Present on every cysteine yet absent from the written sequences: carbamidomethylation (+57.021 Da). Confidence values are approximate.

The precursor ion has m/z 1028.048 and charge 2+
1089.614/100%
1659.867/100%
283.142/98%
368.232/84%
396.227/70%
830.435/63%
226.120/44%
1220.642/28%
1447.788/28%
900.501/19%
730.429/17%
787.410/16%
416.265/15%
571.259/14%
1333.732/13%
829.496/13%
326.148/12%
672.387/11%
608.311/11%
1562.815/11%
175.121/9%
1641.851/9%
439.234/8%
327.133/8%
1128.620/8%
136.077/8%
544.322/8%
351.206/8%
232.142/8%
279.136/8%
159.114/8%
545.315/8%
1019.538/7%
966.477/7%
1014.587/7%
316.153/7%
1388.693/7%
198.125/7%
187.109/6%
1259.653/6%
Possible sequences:
#1 PQGIPN[+0.9840]NLMPYVSQVAIGR | 99%
Molecular formula: C91H147N25O27S
Calculated monoisotopic mass: 2054.0619 Da
Cleavages seen: 13 of 18
Protein: UDP-glucose 4-epimerase (GALE, Q14376)
Peak identities:
mz,ion
136.077,imm(Y)
159.114,internal-VS-CO
175.121,y1
187.109,internal-VS
198.125,a2
226.120,b2
232.142,y2
283.142,b3
327.133,internal-PN[+0.9840]N
368.232,a4
396.227,b4
416.265,y4
545.315,y10^2+
571.259,internal-PN[+0.9840]NLM
608.311,b6
730.429,y7
829.496,y8
830.435,y15^2+
966.477,b9
1019.538,precursor-NH3^2+
1089.614,y10
1220.642,y11
1333.732,y12
1447.788,y13
1562.815,y14
1641.851,y15-H2O
1659.867,y15

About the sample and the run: Sample origin: Homo sapiens. Fragmentation used: HCD.